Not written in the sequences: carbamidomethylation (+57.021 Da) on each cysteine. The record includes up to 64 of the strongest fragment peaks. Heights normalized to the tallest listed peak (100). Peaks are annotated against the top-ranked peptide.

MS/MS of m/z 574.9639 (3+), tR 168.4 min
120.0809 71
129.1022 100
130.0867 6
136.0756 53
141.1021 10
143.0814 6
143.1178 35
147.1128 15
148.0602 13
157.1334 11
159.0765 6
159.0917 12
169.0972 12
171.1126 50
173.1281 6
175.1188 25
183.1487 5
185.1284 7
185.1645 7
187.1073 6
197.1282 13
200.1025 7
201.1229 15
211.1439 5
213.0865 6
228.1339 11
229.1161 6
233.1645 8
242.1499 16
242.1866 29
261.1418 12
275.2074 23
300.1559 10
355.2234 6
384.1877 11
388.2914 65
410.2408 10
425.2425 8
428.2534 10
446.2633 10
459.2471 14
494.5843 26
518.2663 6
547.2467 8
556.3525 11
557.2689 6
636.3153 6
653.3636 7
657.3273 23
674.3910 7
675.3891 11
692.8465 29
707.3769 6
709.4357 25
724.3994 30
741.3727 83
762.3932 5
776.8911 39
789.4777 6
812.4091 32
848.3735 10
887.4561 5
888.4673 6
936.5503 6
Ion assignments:
y(1) +R 175.1188
y(6) 762.3932
y(9)(2+) +D(+21.98)TL 557.2689
y(11)(2+) +SL 657.3273
y(12)(2+) +A 692.8465
y(13)(2+) +P 741.3727
y(13)(3+) 494.5843
y(14)(2+) +A 776.8911
y(14)(3+) 518.2663
y(15)(2+) +A 812.4091
b(2) +VA 171.1126
b(3) +A 242.1499
b(5) +PA 410.2408
a(2) 143.1178
INSI internal 428.2534
Proposed sequence: VAAPASLDTLCINSIR with a sodium ion in place of a proton (+21.982 Da); the site is not settled
Match probability: 90%
Precursor neutral mass: 1721.870 Da

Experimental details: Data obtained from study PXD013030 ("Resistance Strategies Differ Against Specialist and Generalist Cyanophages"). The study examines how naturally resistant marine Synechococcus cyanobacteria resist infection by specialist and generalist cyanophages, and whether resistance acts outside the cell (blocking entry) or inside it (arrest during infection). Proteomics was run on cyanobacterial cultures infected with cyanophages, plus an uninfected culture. Sample details: organism: Synechococcus; treatment: cyanophage infection. enzyme=trypsin. The spectra come from Q Exactive, and fragmentation was by HCD.